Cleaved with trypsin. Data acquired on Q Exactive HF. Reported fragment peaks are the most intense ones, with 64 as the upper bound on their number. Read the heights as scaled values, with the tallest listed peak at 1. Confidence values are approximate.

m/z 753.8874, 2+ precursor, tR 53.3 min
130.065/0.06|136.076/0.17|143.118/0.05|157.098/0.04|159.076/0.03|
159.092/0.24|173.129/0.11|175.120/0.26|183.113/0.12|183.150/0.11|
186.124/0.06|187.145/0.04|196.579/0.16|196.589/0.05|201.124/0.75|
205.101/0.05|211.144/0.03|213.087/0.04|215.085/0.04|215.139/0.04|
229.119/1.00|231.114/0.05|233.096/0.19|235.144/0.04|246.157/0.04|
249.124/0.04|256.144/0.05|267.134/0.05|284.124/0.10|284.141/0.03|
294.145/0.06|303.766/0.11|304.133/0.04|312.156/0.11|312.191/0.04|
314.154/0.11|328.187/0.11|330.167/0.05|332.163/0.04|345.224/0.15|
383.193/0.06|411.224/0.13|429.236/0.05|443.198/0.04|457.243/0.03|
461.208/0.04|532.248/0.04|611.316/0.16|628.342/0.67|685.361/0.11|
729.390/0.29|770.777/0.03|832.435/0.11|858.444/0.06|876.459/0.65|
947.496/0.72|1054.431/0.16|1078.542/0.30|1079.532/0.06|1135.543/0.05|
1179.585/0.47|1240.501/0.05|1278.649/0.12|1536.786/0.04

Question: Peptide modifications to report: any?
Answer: None.

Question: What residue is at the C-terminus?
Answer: Arginine, R.

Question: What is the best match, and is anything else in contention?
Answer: VEVTMAFTPGEVAR (near certain)

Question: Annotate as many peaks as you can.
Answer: 175.120: y1; 201.124: a2; 205.101: internal TM-CO; 215.085: internal TM-H2O; 229.119: b2; 231.114: internal FT-H2O; 233.096: internal TM; 246.157: y2; 249.124: internal FT; 284.124: internal PGE; 304.133: internal TMA; 312.156: internal EVT-H2O; 314.154: internal VTM-H2O; 328.187: b3; 330.167: internal EVT; 332.163: internal VTM; 345.224: y3; 383.193: internal PGEV; 411.224: b4-H2O; 429.236: b4; 457.243: y4-NH3; 461.208: internal EVTM; 611.316: y6-NH3; 628.342: y6; 729.390: y7; 858.444: y8-H2O; 876.459: y8; 947.496: y9; 1078.542: y10; 1179.585: y11; 1278.649: y12